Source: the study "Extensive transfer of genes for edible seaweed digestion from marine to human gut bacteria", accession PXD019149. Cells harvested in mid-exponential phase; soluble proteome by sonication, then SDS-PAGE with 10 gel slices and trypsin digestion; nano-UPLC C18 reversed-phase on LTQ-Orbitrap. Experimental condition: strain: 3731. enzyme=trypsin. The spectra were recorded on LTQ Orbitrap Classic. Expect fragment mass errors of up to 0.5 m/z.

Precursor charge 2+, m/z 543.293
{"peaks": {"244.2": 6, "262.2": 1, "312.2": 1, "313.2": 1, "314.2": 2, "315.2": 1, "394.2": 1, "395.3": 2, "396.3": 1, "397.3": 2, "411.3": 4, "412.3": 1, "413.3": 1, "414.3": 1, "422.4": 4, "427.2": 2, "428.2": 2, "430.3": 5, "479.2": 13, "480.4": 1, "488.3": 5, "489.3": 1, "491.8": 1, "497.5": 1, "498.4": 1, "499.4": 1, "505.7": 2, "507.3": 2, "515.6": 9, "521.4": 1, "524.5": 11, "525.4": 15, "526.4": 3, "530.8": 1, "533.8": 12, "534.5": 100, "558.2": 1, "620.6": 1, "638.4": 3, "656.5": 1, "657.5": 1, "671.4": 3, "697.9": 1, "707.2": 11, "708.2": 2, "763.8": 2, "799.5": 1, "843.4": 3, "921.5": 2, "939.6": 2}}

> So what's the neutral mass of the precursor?
(m/z − 1.00728) × 2 = 1084.571 Da.

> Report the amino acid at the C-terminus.
Residue: lysine (K).

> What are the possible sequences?
ELGDKLPADK
Conf.: very high

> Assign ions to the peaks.
244.2 is y2-H2O, 422.4 is y8^2+, 430.3 is y4, 479.2 is y9^2+, 525.4 is b5-H2O or y5-H2O, 534.5 is precursor-H2O^2+, 638.4 is b6-H2O, 671.4 is y6, 843.4 is y8

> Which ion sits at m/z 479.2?
m/z 479.2 = y9^2+; the last 9 residues (LGDKLPADK), charge 2+.

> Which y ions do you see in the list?
y4, y6, y8 and y9.

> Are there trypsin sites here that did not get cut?
The count is 1, after K5.